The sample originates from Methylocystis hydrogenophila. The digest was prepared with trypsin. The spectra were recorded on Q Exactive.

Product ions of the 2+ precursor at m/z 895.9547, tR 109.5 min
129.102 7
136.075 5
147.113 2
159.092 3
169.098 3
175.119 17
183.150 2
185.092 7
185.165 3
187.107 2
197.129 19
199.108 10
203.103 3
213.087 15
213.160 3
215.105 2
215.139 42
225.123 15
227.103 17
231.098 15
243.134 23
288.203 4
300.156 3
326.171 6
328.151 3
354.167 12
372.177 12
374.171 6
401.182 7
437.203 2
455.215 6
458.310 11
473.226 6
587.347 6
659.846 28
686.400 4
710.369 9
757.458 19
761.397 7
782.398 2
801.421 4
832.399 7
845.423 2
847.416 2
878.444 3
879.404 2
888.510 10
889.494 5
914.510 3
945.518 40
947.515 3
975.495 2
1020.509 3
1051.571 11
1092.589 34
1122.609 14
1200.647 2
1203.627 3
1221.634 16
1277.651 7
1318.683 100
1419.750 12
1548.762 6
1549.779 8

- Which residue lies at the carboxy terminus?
  Arginine, written R.

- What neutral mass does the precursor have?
  In daltons, 1789.895, from (m/z − 1.00728) × 2.

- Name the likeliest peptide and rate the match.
  EIETPEFGMGLEGLLR
Est. probability: 99%

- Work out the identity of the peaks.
  - y1, 175.12
- internal TP, 199.11
- internal ET-CO, 203.10
- internal ET-H2O, 213.09
- a2, 215.14
- b2-H2O, 225.12
- internal PE, 227.10
- internal ET, 231.10
- b2, 243.13
- y2, 288.20
- internal GLE, 300.16
- internal ETP, 328.15
- b3-H2O, 354.17
- b3, 372.18
- internal PEF, 374.17
- b4-H2O, 455.22
- y4, 458.31
- b4, 473.23
- y5, 587.35
- y12++, 659.85
- y13++, 710.37
- y7, 757.46
- y9, 945.52
- y10, 1092.59
- y11-H2O, 1203.63
- y11, 1221.63
- y12, 1318.68
- y14, 1548.76
- y14 isotope, 1549.78

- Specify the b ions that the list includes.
  b2, b3 and b4.

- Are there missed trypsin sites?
  Zero missed sites.